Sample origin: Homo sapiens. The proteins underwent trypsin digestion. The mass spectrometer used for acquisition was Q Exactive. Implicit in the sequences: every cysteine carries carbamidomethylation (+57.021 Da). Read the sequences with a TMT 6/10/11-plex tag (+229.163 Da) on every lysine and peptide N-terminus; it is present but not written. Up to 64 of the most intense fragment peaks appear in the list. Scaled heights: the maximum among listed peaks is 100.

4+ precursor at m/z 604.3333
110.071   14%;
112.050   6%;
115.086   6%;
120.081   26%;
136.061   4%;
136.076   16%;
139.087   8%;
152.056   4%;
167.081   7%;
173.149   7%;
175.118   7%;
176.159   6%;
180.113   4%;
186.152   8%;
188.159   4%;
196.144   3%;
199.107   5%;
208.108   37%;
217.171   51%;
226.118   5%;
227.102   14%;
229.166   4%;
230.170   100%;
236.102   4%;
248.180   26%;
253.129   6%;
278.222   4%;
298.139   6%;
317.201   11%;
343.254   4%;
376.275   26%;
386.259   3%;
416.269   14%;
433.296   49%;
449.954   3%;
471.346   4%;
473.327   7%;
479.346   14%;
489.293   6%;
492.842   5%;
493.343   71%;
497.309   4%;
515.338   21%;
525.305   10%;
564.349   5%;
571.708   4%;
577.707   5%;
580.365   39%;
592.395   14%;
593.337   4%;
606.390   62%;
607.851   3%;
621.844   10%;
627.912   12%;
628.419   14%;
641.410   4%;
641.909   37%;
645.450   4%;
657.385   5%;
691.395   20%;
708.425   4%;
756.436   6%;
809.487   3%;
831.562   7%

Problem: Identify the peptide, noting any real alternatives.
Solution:
1) SVVIKPEACS(ph)PQFGK - 99%

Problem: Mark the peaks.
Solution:
  120.081 imm. F
  199.107 internal-PE-CO
  226.118 internal-PQ
  227.102 internal-PE
  230.170 tag ion
  298.139 internal-PEA
  317.201 b1
  376.275 y1
  416.269 b2
  433.296 y2
  471.346 internal-IK
  493.343 b5²⁺
  515.338 b3
  580.365 y3
  606.390 b7²⁺
  628.419 b4
  641.909 b8²⁺
  691.395 y4-NH3
  708.425 y4
  756.436 b10-H3PO4²⁺

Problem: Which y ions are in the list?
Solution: y1, y2, y3 and y4.

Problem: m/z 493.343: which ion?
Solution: The signal at m/z 493.343 is annotated b5²⁺: the first 5 residues (SVVIK), charge 2+.